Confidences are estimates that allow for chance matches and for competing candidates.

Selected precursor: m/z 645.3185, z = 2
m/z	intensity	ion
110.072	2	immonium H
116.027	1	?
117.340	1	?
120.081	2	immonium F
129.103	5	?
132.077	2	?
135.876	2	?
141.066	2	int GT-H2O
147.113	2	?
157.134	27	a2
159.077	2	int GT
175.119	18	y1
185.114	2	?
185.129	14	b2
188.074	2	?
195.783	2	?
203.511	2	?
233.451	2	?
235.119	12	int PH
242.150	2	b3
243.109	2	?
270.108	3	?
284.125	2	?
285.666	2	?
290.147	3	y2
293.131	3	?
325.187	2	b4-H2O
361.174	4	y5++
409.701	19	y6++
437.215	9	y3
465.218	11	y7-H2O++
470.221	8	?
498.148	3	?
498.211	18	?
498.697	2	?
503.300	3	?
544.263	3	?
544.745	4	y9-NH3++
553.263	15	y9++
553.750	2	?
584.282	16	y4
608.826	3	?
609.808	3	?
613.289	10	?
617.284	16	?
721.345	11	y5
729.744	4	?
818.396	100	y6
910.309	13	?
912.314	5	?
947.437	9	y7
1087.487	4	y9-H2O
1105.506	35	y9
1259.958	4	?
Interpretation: ALGTEPHFFDR 99%
Modified residues: none; Calculated mass: 1288.6200 Da; Matched intensity: 71%; Cleavages seen: 9 of 10; Neutral mass: 1288.622 Da

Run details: Sample origin: Homo sapiens. Protein digestion was performed with trypsin. Peptide fragmentation: HCD.